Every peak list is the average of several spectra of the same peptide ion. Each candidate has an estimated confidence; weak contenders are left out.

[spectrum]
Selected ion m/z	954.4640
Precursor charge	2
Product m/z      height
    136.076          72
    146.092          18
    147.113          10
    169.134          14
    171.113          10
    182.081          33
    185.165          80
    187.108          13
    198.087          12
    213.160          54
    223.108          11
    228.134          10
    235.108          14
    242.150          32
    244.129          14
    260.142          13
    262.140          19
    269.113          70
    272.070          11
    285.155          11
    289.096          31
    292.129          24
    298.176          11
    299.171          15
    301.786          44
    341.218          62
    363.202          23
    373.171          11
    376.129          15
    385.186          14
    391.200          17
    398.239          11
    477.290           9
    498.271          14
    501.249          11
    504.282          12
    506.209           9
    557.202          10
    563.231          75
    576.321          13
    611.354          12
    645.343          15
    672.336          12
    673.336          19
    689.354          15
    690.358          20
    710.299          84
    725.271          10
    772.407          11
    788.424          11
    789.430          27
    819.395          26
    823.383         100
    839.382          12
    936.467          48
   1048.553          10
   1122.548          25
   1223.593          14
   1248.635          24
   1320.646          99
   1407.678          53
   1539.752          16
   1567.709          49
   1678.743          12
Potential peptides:
#1 VLQC[Carbamidomethyl]SPTWILFGDEDK: confident
Chemical formula: C86H130N20O27S
Theoretical neutral mass: 1906.9135 Da
Explained intensity: 57%
Backbone bonds with an ion: 13 of 15
Protein's organism: Escherichia coli
Stretches of unproven order: V1-L2, D13-E14
Peak assignments: {"823.383": "y(7)", "1320.646": "y(11)", "710.299": "y(6)", "185.165": "a(2)", "563.231": "y(5)", "341.218": "b(3)", "213.160": "b(2)", "1407.678": "y(12)", "1567.709": "y(13)", "936.467": "y(8)", "242.150": "internal-LQ", "289.096": "internal-QC[Carbamidomethyl]", "1122.548": "y(9)", "262.140": "y(2)", "376.129": "internal-QC[Carbamidomethyl]S", "1223.593": "y(10)", "498.271": "internal-PTWI", "244.129": "y(2)-H2O", "385.186": "internal-PTW", "1678.743": "y(14)-NH3", "611.354": "internal-PTWIL", "839.382": "y(14)-H2O^2", "373.171": "y(3)-H2O", "501.249": "b(4)", "147.113": "y(1)", "506.209": "y(4)"}

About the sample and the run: Sample from Escherichia coli. Fragmentation used: HCD.